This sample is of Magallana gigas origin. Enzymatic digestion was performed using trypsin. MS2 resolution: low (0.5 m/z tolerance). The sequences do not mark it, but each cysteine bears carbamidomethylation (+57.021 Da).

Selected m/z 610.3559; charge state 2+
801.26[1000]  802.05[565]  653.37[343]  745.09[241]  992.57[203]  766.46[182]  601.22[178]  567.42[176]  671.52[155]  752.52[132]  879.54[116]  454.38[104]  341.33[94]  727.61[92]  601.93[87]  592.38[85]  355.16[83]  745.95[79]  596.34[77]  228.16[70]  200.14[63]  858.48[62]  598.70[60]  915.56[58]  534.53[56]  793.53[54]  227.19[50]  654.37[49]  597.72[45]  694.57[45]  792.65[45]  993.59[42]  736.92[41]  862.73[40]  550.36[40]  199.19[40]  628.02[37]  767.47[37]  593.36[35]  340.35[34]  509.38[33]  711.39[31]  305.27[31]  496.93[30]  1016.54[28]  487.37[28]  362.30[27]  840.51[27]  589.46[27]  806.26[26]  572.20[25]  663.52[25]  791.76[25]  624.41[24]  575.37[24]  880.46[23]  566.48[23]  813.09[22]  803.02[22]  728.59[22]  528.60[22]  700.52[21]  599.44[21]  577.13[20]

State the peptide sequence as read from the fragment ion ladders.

Converting the precursor at m/z 610.3559 (2+) to neutral mass gives 1218.697 Da.

Stepping through the y ions from the C-terminus, beginning from water plus a proton (19.018):
y? 305.27: +286.25 = a gap, left open
y? 362.30: +57.03 = G
y? 509.38: +147.08 = F
y? 596.34: +86.96 = S
y? 653.37: +57.03 = G
y? 766.46: +113.09 = L/I
y? 879.54: +113.08 = L/I
y? 992.57: +113.03 = L/I
MH+ - last y ion: 227.13 = a gap (could be A + R, or K/Q + V, or L/I + N, in either order)

We read the b series from the N-terminus, starting from a proton (1.007):
b2 228.16: +227.15 = a gap (could be A + R, or K/Q + V, or L/I + N, in either order)
b3 341.33: +113.17 = L/I
b4 454.38: +113.05 = L/I
b5 567.42: +113.04 = L/I
b6 624.41: +56.99 = G
b7 711.39: +86.98 = S
b8 858.48: +147.09 = F
b9 915.56: +57.08 = G
b10 1016.54: +100.98 = T
End of the b ladder to MH+ - H2O: 185.15 = a gap (could be A + N, or G + K/Q, in either order)

What the steps support is [227.15]LLLGSFGT[185.15]; they leave the rest open. L stands for leucine or isoleucine, which have the same mass.

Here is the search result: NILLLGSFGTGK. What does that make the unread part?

227.15: NI, 227.127 by calculation
185.15: GK, 185.116 by calculation
Total: 1218.697 Da calculated, 1218.697 Da from the precursor.

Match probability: 99%
Explained peaks: 653.37 y_7 | 992.57 y_10 | 766.46 y_8 | 601.22 precursor-H2O^2 | 567.42 b_5 | 879.54 y_9 | 454.38 b_4 | 341.33 b_3 | 596.34 y_6 | 228.16 b_2 | 200.14 a_2 | 858.48 b_8 | 915.56 b_9 | 654.37 y_7 M+1 | 993.59 y_10 M+1 | 550.36 b_5-NH3 | 767.47 y_8 M+1 | 509.38 y_5 | 711.39 b_7 | 305.27 y_3 | 1016.54 b_10 | 362.30 y_4 | 840.51 b_8-H2O | 624.41 b_6 | 880.46 y_9 M+1